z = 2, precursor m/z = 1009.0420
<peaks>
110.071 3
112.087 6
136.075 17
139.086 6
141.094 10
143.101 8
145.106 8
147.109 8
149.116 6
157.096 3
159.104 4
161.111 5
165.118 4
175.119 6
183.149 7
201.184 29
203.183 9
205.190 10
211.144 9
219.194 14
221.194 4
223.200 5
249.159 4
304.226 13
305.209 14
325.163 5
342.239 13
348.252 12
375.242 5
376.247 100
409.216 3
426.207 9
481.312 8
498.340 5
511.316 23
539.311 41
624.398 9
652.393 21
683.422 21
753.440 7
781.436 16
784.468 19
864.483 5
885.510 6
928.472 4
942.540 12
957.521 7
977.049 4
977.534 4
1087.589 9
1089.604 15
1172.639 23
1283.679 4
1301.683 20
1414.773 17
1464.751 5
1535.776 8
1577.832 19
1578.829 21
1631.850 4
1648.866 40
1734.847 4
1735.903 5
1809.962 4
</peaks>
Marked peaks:
y3 342.239
y4 498.340
y6 683.422
y7 784.468
y8 885.510
y9 942.540
y10 1089.604
b1 376.247
b2 539.311
b3 652.393
b4 781.436
b5 928.472
y4-17 481.312
y11-64 1172.639
y12-64 1301.683
y13-64 1414.773
y14-64 1577.832
a1 348.252
a2 511.316
a3 624.398
a4 753.440
int(PL-28) 183.149
int(PL) 211.144
Imm-R-17 112.087
Imm-Y 136.075
y14-64 M+1 1578.829
Peptide: [+304.2054]-AYLEM[+15.9949]FGTTGQRPLL (confidence 99%)
Modifications: an iTRAQ 8-plex tag on the N-terminus and oxidation on M5 | Bonds covered: 11 of 14 | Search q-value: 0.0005 | Source protein: Lipoyl-binding domain-containing protein (PHATRDRAFT_38009, B7G4P1) | Location: 216-230 | Taxon: Phaeodactylum tricornutum | Order taken from the database: G10-Q11, P13-L15

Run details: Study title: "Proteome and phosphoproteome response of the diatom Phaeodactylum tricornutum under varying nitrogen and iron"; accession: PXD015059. Taxon: Phaeodactylum tricornutum. Conditions of this sample: material: cells. Digestion protease: trypsin. Source instrument: LTQ Orbitrap Velos.